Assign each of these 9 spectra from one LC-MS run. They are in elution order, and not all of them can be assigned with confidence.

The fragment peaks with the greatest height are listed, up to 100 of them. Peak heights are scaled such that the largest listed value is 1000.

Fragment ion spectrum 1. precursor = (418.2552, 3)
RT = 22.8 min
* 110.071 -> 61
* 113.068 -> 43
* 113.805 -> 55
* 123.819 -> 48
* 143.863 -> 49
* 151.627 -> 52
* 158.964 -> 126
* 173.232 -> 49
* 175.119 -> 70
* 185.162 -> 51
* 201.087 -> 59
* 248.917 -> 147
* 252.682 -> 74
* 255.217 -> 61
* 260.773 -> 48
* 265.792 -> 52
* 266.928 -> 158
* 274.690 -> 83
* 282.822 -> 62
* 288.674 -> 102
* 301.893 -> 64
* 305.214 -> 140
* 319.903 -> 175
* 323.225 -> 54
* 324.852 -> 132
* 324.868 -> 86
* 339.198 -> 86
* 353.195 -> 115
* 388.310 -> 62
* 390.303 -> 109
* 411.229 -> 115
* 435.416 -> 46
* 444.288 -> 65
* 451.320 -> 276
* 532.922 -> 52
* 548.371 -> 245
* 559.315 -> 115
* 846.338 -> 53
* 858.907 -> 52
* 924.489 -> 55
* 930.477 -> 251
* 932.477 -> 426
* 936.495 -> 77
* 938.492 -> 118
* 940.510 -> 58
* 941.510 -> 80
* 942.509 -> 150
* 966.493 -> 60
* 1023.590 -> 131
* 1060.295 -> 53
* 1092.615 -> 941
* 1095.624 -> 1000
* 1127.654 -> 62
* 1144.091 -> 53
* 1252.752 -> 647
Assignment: unidentified
Measured neutral mass: 1251.744 Da

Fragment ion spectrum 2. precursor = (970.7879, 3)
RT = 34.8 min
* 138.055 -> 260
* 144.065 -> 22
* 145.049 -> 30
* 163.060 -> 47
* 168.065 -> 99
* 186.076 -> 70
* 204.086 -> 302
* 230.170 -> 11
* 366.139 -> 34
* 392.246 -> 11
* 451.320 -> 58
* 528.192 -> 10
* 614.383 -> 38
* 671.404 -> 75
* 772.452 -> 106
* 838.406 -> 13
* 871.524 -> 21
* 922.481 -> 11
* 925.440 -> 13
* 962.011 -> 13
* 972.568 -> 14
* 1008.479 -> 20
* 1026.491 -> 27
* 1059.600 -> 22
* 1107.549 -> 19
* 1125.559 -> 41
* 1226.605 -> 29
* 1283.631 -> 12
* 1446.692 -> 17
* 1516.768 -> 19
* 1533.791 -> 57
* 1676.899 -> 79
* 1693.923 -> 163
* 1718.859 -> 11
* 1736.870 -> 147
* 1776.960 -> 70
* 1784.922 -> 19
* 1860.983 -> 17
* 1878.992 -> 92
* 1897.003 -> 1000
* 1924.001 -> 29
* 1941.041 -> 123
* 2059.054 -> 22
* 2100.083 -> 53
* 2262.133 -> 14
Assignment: unassigned
Measured neutral mass: 2909.342 Da

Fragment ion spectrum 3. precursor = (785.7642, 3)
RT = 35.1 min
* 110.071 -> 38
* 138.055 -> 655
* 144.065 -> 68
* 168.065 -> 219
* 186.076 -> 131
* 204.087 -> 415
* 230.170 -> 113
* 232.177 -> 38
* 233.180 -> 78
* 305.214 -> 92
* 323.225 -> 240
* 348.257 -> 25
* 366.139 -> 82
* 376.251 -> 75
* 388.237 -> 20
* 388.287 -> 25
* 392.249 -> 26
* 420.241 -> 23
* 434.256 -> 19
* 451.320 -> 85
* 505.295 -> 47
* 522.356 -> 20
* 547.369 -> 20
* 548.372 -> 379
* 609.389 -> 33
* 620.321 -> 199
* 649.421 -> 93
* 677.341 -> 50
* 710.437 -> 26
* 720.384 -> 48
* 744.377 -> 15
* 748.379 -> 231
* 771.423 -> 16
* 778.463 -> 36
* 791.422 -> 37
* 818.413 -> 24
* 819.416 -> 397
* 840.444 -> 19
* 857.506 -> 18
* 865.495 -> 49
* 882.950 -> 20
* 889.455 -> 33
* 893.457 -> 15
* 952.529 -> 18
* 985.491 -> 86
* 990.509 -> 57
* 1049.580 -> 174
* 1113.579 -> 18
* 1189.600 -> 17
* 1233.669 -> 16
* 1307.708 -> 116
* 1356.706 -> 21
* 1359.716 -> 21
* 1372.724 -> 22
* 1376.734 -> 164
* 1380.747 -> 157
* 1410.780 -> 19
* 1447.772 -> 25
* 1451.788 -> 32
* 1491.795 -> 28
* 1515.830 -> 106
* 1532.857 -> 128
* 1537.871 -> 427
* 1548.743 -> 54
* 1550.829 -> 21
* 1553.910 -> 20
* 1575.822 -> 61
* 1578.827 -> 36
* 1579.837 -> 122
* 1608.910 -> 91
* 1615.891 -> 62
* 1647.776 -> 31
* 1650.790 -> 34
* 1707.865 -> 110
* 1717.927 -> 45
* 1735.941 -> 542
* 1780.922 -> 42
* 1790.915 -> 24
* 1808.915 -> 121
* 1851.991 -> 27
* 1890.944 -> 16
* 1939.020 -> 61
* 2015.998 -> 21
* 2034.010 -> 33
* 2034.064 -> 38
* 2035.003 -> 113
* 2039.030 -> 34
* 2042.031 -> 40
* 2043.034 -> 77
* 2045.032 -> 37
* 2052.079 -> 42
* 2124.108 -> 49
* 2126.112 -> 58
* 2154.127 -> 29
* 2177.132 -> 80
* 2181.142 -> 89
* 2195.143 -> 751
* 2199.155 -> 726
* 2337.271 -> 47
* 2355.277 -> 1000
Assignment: not identified
Measured neutral mass: 2354.271 Da

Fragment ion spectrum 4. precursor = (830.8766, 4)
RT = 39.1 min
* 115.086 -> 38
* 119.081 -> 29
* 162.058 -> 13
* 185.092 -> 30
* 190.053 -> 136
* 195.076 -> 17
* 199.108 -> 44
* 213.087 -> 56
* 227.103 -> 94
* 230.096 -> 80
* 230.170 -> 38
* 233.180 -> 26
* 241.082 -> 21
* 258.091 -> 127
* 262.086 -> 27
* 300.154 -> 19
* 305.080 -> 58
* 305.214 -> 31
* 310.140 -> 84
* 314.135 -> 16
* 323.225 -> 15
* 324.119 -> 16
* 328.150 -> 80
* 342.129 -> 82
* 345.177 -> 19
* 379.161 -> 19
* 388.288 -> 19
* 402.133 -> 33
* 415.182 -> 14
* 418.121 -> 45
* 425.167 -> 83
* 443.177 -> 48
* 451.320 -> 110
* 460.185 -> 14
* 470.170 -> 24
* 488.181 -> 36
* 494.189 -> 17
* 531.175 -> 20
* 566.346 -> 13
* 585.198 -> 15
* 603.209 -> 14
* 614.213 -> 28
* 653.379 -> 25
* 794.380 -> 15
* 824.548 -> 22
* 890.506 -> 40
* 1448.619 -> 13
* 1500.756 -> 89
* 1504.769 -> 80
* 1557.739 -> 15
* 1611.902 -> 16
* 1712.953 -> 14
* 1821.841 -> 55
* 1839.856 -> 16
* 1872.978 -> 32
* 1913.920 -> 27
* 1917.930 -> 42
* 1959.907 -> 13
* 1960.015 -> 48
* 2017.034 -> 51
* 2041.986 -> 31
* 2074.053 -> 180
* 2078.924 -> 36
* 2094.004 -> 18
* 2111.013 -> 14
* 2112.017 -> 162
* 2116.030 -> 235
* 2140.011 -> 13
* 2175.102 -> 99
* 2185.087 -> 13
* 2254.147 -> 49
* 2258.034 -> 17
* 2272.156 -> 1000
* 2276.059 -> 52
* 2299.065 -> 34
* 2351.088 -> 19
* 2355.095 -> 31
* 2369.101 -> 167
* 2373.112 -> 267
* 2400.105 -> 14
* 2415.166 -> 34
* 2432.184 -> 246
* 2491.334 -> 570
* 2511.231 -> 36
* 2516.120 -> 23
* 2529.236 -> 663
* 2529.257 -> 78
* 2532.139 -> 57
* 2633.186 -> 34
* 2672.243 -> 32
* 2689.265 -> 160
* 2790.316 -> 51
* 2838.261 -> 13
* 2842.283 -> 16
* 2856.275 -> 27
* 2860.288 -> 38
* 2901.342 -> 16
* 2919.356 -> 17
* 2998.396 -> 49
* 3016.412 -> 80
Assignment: unknown
Measured neutral mass: 3319.477 Da

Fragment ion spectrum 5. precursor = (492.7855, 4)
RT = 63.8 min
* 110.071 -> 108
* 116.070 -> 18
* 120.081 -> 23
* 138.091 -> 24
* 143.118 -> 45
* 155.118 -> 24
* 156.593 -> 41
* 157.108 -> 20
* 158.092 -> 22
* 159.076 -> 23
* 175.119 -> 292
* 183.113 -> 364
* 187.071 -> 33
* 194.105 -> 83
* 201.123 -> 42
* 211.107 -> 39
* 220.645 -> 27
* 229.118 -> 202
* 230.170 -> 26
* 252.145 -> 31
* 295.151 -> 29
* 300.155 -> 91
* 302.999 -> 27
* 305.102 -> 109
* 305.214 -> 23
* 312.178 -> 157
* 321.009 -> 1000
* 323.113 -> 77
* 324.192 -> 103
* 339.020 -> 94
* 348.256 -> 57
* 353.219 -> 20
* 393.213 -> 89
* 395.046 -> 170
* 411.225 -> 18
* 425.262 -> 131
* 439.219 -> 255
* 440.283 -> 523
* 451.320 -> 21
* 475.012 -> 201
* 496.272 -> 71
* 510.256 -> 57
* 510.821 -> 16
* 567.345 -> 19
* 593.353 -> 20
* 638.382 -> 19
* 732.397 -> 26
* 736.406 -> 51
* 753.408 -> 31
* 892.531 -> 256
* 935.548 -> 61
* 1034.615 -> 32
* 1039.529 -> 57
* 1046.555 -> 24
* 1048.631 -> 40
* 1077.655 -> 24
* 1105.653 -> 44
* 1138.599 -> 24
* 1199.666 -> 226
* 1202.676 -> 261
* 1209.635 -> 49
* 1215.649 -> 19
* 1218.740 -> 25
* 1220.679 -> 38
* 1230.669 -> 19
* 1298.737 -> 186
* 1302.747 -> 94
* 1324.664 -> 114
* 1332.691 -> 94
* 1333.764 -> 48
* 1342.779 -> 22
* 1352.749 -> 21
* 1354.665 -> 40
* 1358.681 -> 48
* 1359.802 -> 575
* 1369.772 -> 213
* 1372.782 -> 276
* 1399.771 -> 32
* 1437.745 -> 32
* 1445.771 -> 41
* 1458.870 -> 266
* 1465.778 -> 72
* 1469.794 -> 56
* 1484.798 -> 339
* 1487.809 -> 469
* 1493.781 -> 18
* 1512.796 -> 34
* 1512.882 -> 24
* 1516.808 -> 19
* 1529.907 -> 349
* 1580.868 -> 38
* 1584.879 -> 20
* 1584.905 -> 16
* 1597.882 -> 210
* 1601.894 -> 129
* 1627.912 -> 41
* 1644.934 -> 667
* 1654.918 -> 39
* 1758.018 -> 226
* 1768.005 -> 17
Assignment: no reliable match
Measured neutral mass: 1967.113 Da

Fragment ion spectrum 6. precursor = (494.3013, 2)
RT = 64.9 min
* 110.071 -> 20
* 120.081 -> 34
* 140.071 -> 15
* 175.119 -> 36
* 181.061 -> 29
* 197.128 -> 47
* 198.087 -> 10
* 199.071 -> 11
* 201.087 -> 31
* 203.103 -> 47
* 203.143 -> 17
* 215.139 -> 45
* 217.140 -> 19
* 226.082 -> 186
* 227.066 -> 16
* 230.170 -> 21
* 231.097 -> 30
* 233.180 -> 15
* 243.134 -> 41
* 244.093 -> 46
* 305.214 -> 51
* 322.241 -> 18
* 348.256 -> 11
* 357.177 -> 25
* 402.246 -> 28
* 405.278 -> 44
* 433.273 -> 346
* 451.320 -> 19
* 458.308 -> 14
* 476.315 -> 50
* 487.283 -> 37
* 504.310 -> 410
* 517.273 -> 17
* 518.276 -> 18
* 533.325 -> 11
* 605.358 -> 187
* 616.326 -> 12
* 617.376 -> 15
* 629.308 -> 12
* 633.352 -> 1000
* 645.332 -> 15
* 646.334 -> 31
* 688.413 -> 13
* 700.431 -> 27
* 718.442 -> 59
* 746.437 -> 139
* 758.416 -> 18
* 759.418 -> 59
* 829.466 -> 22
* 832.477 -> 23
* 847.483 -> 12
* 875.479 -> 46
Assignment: unknown
Measured neutral mass: 986.588 Da

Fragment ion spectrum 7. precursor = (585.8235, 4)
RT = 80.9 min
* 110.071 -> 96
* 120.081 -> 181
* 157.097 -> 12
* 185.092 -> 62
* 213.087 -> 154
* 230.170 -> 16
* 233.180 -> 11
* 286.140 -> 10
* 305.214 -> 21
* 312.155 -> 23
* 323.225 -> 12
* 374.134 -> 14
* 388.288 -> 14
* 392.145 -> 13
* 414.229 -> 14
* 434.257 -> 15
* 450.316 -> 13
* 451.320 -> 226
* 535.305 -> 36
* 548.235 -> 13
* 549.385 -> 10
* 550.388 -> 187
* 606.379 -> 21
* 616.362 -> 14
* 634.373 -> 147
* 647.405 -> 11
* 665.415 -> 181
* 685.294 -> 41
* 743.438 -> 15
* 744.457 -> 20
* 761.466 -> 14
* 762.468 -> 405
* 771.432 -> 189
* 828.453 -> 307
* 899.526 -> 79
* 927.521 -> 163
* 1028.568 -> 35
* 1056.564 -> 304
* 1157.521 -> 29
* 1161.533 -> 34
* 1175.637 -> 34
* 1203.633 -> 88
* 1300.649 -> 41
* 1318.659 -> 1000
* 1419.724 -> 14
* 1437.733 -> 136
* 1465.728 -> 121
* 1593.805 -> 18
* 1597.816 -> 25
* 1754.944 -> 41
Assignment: not identified
Measured neutral mass: 2339.265 Da

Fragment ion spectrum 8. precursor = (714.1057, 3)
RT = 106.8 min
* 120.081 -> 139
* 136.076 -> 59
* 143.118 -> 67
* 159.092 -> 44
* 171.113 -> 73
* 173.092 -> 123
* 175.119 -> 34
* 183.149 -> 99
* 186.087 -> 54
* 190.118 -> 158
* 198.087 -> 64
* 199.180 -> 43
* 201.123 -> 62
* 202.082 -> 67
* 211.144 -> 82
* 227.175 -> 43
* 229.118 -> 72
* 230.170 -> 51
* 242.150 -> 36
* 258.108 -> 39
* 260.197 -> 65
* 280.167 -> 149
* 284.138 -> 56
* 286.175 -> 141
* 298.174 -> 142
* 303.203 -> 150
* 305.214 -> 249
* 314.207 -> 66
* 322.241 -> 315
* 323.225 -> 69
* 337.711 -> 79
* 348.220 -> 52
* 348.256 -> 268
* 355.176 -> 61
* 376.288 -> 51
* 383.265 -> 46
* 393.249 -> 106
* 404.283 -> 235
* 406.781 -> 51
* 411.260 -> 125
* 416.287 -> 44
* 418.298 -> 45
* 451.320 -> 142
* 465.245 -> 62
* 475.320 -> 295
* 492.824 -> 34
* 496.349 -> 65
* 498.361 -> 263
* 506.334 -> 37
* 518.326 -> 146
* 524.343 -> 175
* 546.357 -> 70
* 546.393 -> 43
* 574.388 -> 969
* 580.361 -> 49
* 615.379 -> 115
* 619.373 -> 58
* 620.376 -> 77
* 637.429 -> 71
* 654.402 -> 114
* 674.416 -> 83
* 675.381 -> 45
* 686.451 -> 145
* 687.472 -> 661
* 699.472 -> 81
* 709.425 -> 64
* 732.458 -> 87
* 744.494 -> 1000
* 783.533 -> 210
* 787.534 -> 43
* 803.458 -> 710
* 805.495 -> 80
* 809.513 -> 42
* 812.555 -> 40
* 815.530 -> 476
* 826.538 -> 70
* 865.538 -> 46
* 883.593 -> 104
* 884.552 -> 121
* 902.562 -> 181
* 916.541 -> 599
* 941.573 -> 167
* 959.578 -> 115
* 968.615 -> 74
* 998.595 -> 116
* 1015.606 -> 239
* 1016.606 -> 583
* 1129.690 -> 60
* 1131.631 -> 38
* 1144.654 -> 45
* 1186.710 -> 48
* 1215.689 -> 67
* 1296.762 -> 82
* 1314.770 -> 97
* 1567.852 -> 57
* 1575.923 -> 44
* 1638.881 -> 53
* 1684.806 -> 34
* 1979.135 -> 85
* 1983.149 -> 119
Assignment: unidentified
Measured neutral mass: 2139.295 Da

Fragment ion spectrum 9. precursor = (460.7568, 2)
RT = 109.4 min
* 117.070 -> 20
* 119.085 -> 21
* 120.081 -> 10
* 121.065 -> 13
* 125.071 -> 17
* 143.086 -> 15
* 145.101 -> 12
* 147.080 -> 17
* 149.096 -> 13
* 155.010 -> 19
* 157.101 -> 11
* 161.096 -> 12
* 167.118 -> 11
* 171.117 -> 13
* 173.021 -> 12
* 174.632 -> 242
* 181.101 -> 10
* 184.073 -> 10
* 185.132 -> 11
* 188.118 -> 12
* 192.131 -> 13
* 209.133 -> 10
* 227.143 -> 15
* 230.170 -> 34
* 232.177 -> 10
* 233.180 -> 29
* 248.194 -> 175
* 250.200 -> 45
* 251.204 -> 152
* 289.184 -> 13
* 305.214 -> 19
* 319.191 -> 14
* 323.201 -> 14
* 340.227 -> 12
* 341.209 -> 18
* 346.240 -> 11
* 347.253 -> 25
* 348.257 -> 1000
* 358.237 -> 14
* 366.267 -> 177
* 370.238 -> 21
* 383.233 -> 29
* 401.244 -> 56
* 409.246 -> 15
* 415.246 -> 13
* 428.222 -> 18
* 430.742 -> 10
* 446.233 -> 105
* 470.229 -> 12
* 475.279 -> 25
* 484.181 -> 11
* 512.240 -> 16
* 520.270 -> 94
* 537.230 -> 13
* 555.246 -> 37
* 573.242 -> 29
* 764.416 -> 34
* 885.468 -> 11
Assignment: unknown
Measured neutral mass: 919.499 Da

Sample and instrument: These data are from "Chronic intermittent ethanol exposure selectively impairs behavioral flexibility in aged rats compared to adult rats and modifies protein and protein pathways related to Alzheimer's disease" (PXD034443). Sample origin: Rattus norvegicus. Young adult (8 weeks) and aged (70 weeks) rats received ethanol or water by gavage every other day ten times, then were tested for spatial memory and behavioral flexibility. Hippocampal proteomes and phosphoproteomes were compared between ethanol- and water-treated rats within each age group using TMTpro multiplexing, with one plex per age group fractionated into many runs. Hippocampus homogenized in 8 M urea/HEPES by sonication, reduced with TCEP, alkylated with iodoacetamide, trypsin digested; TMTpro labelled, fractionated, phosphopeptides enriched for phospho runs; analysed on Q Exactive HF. Digestion was done with trypsin. MS/MS acquired on Q Exactive HF.